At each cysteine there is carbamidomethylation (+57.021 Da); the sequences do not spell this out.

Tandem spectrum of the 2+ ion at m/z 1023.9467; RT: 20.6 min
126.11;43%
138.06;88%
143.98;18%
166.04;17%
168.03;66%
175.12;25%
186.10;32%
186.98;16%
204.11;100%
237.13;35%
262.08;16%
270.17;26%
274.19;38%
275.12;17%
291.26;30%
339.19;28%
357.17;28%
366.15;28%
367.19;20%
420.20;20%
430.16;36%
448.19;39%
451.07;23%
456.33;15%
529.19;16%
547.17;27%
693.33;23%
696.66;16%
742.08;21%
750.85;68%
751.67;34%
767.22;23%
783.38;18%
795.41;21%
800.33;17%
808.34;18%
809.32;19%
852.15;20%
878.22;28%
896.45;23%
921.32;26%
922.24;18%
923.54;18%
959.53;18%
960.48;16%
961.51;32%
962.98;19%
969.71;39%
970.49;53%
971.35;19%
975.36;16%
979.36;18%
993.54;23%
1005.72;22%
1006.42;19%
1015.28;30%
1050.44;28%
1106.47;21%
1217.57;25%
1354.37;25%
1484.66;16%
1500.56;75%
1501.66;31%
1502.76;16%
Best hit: VSTCVPGESHANDLECSGK
ID confidence: 0.99
Mods: only the fixed ones; Chemical formula: C81H131N25O33S2; Theoretical neutral mass: 2045.8783 Da; Precursor mass error: +0.3 ppm; Intensity explained: 38%; Backbone bonds with an ion: 9 of 18; Residues whose order the peaks leave open: V1-C4, P6-E8, S9-H10, A11-N12, L14-E15, G18-K19
Peak labels: y2-H2O = 186.10, y2 = 204.11, b3-H2O = 270.17, y3 = 291.26, a4 = 420.20, b4-H2O = 430.16, b4 = 448.19, y4 = 451.07, b5-H2O = 529.19, b5 = 547.17, y6 = 693.33, y14^2 = 750.85, y15^2 = 800.33, y7 = 808.34, y9-H2O = 975.36, y9 = 993.54, parent-H2O^2 = 1015.28, y11 = 1217.57, b13 = 1354.37, y14 = 1500.56, y14+i = 1501.66

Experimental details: Sample organism: Homo sapiens. Conditions of this sample: material: cerebrospinal fluid. The sample was digested using trypsin. The instrument was Orbitrap Fusion Lumos, and the fragmentation method was HCD. Expect fragment mass errors of up to 0.5 m/z.